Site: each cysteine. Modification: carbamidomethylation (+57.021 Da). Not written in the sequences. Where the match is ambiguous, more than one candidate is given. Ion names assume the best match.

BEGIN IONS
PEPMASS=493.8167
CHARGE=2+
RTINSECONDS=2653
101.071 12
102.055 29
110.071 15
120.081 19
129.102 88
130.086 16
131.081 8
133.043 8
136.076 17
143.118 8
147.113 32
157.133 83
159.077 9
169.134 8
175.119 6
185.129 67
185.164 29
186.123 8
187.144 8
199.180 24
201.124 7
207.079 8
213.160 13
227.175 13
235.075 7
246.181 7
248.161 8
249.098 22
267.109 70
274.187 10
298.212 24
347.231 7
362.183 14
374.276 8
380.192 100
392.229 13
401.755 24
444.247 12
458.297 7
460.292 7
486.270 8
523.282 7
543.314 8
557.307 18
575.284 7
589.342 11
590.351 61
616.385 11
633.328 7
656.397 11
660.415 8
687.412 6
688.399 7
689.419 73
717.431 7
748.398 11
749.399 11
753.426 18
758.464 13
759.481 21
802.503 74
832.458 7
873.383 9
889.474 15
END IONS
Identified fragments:
147.113 y(1)
246.181 y(2)
374.276 y(3)
590.351 y(5)
689.419 y(6)
802.503 y(7)
401.755 y(7)^2
458.297 y(8)^2
185.129 b(2)
298.212 b(3)
129.102 y(1)-18
130.086 y(1)-17
157.133 a(2)
444.247 int VTDK
Call: ALLVTDKVK (99%)
Mods: none
Theoretical neutral mass: 985.6172 Da
Error: +1.7 ppm
Backbone bonds with an ion: 7 of 8
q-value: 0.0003
Precursor neutral mass: 985.619 Da

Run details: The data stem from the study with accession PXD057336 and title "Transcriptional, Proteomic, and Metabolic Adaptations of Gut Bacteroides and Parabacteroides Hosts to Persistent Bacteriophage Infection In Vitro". Protease: trypsin. Acquisition: HCD on Orbitrap Exploris 480.